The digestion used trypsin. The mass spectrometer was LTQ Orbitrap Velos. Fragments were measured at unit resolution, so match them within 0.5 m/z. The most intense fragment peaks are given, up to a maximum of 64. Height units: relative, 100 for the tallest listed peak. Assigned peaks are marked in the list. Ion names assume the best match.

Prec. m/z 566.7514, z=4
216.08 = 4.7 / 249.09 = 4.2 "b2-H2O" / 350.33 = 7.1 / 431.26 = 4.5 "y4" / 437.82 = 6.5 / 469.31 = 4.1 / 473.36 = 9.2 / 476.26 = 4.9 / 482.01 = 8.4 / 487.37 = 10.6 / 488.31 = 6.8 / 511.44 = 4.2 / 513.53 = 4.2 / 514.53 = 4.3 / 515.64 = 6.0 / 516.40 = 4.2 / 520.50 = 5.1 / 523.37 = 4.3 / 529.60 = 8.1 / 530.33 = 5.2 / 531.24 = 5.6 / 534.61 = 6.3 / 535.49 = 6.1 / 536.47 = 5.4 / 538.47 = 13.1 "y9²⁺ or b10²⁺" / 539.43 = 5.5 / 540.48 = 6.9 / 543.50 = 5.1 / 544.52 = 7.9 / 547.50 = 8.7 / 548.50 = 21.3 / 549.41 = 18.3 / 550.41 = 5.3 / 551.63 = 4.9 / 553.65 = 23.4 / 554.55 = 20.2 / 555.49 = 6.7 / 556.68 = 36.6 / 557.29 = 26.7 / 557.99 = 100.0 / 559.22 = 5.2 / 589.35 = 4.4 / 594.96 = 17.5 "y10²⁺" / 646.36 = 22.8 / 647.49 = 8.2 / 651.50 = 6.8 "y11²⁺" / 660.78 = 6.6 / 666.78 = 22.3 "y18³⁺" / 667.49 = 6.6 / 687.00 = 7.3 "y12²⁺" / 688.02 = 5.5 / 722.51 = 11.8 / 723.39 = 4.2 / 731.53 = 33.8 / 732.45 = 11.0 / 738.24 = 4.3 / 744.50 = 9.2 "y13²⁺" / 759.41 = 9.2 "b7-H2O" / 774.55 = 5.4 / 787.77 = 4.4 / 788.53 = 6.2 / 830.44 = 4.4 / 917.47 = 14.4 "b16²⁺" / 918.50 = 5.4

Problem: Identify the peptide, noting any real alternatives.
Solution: EHGTQHSDAILTC[Carbamidomethyl]DMHNAAR, 0.99

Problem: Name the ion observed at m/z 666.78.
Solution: For m/z 666.78, the assignment is y18³⁺: the last 18 residues (GTQHSDAILTCDMHNAAR), charge 3+.